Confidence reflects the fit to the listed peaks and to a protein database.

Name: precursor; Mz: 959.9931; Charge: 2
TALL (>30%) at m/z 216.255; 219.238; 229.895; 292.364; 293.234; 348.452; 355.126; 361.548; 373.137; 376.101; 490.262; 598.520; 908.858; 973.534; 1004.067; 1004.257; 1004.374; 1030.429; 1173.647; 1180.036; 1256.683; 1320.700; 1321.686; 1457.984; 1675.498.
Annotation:
y5: 490.26
y9: 973.53
y11 +SI: 1173.65
y12 +M[+15.9949]: 1320.70
b3 +EEN: 373.14
y12-CH4SO: 1256.68
b3-H2O: 355.13
Interpretation: EENILM[+15.9949]SIEQLLNGATK
Confidence: strong
Modified residues: oxidation on M6; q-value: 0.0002; Protein match: Nucleoporin NIC96 (NIC96, P34077); Protein positions: 118-134; Species: Saccharomyces cerevisiae; Stretches of unproven order: E1-N3, S7-I8, E9-L12, N13-K17

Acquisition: The sample derives from Saccharomyces cerevisiae. Sample conditions: material: affinity pull-down eluate. The protein sample was treated with trypsin for digestion. Spectra from Orbitrap Fusion Lumos. Peaks come from MaxQuant's processed lists, in which most multiply charged fragments are given as 1+.